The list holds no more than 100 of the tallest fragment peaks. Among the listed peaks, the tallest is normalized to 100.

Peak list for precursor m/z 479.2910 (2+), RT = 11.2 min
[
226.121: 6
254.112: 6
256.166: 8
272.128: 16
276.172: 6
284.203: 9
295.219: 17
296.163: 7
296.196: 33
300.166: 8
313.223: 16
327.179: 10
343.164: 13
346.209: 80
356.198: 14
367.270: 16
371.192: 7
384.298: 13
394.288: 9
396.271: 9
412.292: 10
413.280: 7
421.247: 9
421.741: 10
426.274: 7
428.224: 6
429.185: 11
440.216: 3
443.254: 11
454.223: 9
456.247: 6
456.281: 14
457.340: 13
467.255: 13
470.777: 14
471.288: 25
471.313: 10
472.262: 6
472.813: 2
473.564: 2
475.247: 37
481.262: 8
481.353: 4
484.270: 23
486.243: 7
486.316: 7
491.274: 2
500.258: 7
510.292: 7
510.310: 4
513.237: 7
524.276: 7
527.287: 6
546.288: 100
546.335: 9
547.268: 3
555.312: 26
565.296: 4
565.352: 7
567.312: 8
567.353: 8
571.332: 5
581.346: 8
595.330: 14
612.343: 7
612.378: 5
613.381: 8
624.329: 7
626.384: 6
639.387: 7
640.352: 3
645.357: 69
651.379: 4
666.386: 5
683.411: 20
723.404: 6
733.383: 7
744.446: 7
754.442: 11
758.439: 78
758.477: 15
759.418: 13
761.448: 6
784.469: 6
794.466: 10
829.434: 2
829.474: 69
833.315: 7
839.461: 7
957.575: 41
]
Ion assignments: 546.288: y6; 346.209: y4; 758.439: y8; 645.357: y7; 829.474: y9; 957.575: precursor; 475.247: y5; 296.196: b3-NH3; 683.411: b7; 313.223: b3; 470.777: precursor-NH3++; 343.164: internal-AEAA; 384.298: a4; 754.442: b8; 412.292: b4; 394.288: b4-H2O; 371.192: internal-VAEA; 666.386: b7-NH3; 612.378: b6
Best match: KALVAEAAGK (almost certain, 99%)
Modified residues: none
Monoisotopic mass: 956.5655 Da
Precursor error: +2.1 ppm
Bonds covered: 8 of 9
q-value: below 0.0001
Organism: Brucella abortus
Neutral mass: 956.567 Da

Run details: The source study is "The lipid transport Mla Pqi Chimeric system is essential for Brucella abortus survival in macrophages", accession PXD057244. Species: Brucella abortus. Experimental condition: material: cell lysate; extract: Strep-tag affinity pull-down of MpcA (MagStrep XT beads). The peptides result from digestion with trypsin. Instrument = timsTOF Pro.